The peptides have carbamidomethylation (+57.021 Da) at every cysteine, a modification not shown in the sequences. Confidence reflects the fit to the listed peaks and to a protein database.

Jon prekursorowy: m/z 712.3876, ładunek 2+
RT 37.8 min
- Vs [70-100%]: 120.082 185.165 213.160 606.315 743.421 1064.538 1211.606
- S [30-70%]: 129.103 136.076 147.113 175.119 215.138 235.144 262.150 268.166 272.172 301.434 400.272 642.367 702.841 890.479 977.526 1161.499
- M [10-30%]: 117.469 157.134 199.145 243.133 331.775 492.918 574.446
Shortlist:
1. VIFSSFTGGQKPR	0.99
PTMs: none | Chemical formula: C65H102N18O18 | Monoisotopic mass: 1422.7619 Da | Precursor error: -0.9 ppm | Matched intensity: 58% | Source protein: Lipase maturation factor (lmf2b, F1Q4Q4) | Protein positions: 651-663 | Protein's organism: Danio rerio | Order not fixed by the main ion series: V1-I2, G8-Q10
Ion assignments: 120.082 is imm. F; 175.119 is y1; 185.165 is a2; 213.160 is b2; 272.172 is y2; 400.272 is y3; 606.315 is y11²⁺; 642.367 is y6; 743.421 is y7; 890.479 is y8; 977.526 is y9; 1064.538 is y10; 1211.606 is y11

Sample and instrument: The sample was taken from Danio rerio. The sample was digested using trypsin. For these measurements the instrument was Q Exactive HF and fragmentation was done by HCD.